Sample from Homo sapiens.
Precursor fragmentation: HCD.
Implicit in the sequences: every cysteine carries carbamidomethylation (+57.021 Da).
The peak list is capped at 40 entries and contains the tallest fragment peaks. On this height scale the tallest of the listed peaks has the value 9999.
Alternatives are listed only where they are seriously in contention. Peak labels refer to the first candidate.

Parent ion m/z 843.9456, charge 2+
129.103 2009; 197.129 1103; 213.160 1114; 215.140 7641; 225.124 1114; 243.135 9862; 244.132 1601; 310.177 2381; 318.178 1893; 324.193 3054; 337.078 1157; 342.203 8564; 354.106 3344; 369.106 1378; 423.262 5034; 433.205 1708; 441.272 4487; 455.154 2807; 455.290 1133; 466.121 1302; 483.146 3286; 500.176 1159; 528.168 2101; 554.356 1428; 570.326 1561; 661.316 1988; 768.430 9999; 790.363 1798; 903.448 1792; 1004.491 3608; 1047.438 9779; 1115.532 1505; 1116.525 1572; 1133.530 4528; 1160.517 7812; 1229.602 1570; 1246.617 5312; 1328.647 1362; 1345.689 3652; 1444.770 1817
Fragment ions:
318.178 y3
433.205 y4
661.316 y6
790.363 y7
903.448 y8
1004.491 y9
1133.530 y10
1246.617 y11
1345.689 y12
243.135 b2
342.203 b3
441.272 b4
554.356 b5
1115.532 y10-H2O
1229.602 y11-NH3
225.124 b2-H2O
324.193 b3-H2O
423.262 b4-H2O
215.140 a2
213.160 int(IV)
244.132 int(DK)
Shortlist: {"EIVVLETLEDIDKNG": "99%"}
PTMs: none
Chemical formula: C73H123N17O28
Precursor mass error: +2.5 ppm
Intensity explained: 56%
From protein: Reticulocalbin-1 (RCN1, Q15293)
Residues: 205-219
Organism: Homo sapiens
Order not shown by the fragments: E1-I2, D10-I11, K13-G15